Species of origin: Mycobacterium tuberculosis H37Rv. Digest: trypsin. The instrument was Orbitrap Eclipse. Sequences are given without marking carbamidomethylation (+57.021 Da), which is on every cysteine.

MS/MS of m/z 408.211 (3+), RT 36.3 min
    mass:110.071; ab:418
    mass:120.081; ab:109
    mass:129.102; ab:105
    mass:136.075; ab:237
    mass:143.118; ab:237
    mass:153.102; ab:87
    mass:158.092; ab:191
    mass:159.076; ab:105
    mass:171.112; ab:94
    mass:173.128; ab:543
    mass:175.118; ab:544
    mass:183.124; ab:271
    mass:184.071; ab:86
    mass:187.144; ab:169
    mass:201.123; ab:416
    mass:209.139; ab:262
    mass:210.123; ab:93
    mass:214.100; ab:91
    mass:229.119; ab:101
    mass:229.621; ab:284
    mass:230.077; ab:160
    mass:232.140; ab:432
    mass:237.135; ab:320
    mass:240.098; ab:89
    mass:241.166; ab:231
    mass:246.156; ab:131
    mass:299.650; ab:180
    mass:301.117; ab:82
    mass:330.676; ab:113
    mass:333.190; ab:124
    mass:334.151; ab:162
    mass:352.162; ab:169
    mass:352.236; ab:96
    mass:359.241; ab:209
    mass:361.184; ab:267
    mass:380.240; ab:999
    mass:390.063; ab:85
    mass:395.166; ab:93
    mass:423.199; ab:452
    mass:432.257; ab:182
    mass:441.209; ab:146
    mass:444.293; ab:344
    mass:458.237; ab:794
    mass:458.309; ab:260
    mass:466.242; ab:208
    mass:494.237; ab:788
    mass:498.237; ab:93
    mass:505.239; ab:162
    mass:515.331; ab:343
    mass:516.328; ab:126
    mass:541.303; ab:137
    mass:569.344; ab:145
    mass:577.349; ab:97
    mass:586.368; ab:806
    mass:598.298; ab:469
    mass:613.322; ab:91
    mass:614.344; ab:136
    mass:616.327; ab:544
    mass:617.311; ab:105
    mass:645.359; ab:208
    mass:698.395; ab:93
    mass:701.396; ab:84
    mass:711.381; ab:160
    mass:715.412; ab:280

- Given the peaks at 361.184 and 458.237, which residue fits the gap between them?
  The gap is 97.053, which matches proline (P), residue mass 97.053.

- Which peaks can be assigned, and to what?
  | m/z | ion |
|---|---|
| 175.118 | y1 |
| 232.140 | y2 |
| 361.184 | y3 |
| 458.237 | y4 |
| 229.621 | y4^2+ |
| 237.135 | b2 |
| 352.162 | b3 |
| 423.199 | b4 |
| 494.237 | b5 |
| 158.092 | y1-NH3 |
| 441.209 | y4-NH3 |
| 598.298 | y6-H2O |
| 299.650 | y6-H2O^2+ |
| 711.381 | y7-H2O |
| 334.151 | b3-H2O |
| 209.139 | a2 |
| 466.242 | a5 |
| 110.071 | imm(H) |

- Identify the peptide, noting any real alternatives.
  HVDAAIGTPEGR, probability 99%
Likely interfering peptide: NDAAGVLR [z=2] - b2 230.077, b3 301.117, y4 444.293, y5 515.331, y6 586.368, y7 701.396